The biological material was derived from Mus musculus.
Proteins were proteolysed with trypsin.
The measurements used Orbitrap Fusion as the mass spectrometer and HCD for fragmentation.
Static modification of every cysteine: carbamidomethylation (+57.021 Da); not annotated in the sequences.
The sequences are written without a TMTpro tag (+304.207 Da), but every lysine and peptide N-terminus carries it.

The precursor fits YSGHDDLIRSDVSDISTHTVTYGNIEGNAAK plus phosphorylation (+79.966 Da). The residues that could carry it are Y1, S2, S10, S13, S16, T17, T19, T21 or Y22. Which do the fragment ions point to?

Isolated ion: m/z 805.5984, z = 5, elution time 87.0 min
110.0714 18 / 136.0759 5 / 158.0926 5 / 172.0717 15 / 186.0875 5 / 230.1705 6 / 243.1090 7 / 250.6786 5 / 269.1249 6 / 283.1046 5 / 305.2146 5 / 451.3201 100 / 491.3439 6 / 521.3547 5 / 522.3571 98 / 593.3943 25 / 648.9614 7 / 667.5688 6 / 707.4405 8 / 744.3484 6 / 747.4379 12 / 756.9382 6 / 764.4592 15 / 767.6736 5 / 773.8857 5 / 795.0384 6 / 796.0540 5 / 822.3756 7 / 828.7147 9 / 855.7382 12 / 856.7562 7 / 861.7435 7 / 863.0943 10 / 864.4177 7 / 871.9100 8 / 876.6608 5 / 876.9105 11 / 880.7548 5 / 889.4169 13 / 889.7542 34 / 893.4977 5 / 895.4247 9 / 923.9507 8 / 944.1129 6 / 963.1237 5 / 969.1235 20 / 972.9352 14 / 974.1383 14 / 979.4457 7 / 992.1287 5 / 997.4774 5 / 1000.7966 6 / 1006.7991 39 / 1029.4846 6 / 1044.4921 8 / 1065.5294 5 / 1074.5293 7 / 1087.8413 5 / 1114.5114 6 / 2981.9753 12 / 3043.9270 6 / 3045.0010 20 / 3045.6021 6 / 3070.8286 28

A modification at S10 accounts for b11 2+ at 822.3756 and b12 2+ at 871.9100, whereas one at S13 does not. b14 3+ at 648.9614, b12 2+ at 871.9100 and b14 2+ at 972.9352: consistent with S10, not with S16. Placement on S10 fits b14 3+ at 648.9614, b12 2+ at 871.9100 and b14 2+ at 972.9352; placement on T17 does not. Site = S10; peptide = YSGHDDLIRS(+79.97)DVSDISTHTVTYGNIEGNAAK.

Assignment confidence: secure
Fragment ions: 451.3201 y1 +K | 522.3571 y2 +A | 593.3943 y3 +A | 707.4405 y4 +N | 764.4592 y5 +G | 893.4977 y6 +E | 864.4177 b5 | 979.4457 b6 +D | 822.3756 b11 2+ | 871.9100 b12 2+ +V | 972.9352 b14 2+ +SD | 648.9614 b14 3+ | 1029.4846 b15 2+ +I | 795.0384 b18 3+ +STH | 828.7147 b19 3+ +T | 861.7435 b20 3+ +V | 895.4247 b21 3+ +T | 1006.7991 b24 3+ +YGN | 1044.4921 b25 3+ +I | 747.4379 y5-NH3 | 1074.5293 b7-H2O | 923.9507 b14-H3PO4 2+ | 1114.5114 b17-H2O 2+ | 158.0926 int. NA-CO | 172.0717 int. GN | 186.0875 int. NA | 243.1090 int. GNA | 110.0714 imm(H) | 136.0759 imm(Y) | 305.2146 cleaved tag